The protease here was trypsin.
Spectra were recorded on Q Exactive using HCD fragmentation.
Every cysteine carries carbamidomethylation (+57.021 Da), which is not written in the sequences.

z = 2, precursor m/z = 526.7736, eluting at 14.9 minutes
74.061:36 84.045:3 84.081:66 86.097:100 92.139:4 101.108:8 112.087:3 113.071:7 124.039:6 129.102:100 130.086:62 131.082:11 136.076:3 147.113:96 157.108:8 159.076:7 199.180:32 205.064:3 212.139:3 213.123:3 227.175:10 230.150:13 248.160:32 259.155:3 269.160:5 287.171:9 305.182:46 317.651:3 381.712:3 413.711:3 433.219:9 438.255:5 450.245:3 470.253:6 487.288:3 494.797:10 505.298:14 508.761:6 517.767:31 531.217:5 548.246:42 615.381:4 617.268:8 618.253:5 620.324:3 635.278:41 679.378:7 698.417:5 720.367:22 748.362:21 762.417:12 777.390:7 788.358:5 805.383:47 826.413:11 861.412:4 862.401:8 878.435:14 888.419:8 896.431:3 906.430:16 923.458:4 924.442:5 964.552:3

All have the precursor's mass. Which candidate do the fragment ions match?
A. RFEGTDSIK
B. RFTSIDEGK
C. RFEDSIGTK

Answer: C
Match counts for b and y ions: 5 for A, 4 for B and 12 for C.

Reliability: firm
Fragment annotation:
ion	m/z
y(1)	147.113
y(2)	248.160
y(3)	305.182
y(5)	505.298
y(6)	620.324
y(8)	896.431
b(3)	433.219
b(4)	548.246
b(5)	635.278
b(6)	748.362
b(7)	805.383
b(8)	906.430
y(1)-H2O	129.102
y(1)-NH3	130.086
y(2)-H2O	230.150
y(3)-H2O	287.171
y(5)-H2O	487.288
b(4)-NH3	531.217
b(5)-H2O	617.268
b(5)-NH3	618.253
b(7)-NH3	788.358
b(8)-H2O	888.419
a(6)	720.367
a(7)	777.390
a(8)	878.435
parent-H2O++	517.767
GT-CO internal	131.082
GT internal	159.076
imm. T	74.061
imm. E-H2O	84.045
imm. K-NH3	84.081
imm. L/I	86.097
imm. K	101.108
imm. R-NH3	112.087